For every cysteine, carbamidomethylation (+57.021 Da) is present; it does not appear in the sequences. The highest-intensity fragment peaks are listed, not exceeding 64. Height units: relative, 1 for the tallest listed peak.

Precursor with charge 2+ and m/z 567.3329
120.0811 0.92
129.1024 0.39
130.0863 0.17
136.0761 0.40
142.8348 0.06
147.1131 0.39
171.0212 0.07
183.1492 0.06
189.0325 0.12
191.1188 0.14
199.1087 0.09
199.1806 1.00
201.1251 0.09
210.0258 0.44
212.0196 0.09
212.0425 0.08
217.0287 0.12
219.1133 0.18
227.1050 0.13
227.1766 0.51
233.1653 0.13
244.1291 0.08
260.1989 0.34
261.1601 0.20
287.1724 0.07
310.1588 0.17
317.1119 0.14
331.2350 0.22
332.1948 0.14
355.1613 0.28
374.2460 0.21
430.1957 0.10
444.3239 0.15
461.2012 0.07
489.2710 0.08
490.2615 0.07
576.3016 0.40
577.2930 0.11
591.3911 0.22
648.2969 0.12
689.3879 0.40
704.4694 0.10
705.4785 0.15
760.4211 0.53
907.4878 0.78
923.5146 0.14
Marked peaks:
- immonium F, 120.0811
- y1-H2O, 129.1024
- y1-NH3, 130.0863
- y1, 147.1131
- int FA-CO, 191.1188
- a2, 199.1806
- int IS, 201.1251
- int FA, 219.1133
- b2, 227.1766
- int LF-CO, 233.1653
- y2, 260.1989
- int LF, 261.1601
- int SND, 317.1119
- b3, 374.2460
- int ISND, 430.1957
- y4, 489.2710
- y5, 576.3016
- y6, 689.3879
- y7, 760.4211
- y8, 907.4878
Possible peptides:
1. LLFAISNDLK (secure, 99%)
Mods: none
Formula: C53H88N12O15
Explained intensity: 65%
Precursor neutral mass: 1132.651 Da
Order taken from the database: N7-D8

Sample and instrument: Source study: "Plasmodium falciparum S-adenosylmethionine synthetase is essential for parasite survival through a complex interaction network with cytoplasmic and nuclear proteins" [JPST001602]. The sample was digested using trypsin. Ions fragmented via HCD.